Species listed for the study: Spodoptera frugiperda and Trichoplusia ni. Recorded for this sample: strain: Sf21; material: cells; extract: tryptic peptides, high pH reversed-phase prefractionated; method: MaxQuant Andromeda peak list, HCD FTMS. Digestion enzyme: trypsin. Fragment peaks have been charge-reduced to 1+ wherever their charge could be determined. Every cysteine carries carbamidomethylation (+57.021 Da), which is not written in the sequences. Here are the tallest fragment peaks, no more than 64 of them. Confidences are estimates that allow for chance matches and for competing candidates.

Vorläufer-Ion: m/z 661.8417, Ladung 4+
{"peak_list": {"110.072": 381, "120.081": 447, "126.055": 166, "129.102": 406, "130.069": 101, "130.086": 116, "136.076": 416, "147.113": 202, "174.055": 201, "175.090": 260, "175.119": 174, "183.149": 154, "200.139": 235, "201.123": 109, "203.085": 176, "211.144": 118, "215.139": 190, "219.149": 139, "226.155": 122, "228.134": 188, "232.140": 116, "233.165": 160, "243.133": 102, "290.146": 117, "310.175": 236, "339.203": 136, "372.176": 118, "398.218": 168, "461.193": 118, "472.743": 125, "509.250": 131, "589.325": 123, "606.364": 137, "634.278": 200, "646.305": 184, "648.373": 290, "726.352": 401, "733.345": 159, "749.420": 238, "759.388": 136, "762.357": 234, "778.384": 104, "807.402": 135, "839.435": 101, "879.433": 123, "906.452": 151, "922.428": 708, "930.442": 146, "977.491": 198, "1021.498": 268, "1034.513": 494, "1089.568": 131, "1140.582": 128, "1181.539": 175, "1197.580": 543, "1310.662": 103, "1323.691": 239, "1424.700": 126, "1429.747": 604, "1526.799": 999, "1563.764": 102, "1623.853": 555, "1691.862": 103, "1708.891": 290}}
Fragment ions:
ion	m/z
y1	147.113
y2	310.175
y5	648.373
y6	749.420
y12	1429.747
y13	1526.799
y14	1623.853
b2	226.155
b6	807.402
b7	922.428
b8	1021.498
y1-H2O	129.102
y1-NH3	130.086
int(PL-CO)	183.149
int(SL)	201.123
int(PL)	211.144
int(IT)	215.139
int(PLQ)	339.203
immonium H	110.072
immonium F	120.081
immonium Y	136.076
Best candidate: KPSLYW(diox)DVPPPGFEHITPLQYK (prob. 90%)
Chemical formula: C127H182N28O34
Theoretical neutral mass: 2643.3373 Da
Share of listed intensity explained: 47%
Backbone bonds with an ion: 10 of 21
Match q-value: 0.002